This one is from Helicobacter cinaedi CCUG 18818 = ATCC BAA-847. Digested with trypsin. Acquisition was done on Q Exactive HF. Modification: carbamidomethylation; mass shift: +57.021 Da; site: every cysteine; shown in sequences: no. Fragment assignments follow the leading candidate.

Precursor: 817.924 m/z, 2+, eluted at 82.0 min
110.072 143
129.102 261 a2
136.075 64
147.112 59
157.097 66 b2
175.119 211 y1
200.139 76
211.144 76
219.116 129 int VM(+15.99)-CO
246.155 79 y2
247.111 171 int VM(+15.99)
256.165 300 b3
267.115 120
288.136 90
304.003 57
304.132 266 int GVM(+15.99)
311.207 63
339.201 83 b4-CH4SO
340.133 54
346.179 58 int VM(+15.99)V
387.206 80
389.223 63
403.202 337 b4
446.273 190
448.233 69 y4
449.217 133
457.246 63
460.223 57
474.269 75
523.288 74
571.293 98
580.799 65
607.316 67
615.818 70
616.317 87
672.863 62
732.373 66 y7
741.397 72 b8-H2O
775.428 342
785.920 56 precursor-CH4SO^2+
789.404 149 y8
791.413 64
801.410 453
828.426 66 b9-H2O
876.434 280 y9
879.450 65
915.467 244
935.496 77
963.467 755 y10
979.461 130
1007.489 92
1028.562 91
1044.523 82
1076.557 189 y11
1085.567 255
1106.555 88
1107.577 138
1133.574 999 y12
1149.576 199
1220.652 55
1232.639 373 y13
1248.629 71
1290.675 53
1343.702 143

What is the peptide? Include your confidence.
VGVM(+15.99)VGISSGANVAMAR, probability 0.99

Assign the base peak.
m/z 1133.574 is labelled y12, which refers to the last 12 residues (GISSGANVAMAR), charge 1+.

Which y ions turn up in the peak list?
y1, y2, y4, y7, y8, y9, y10, y11, y12 and y13.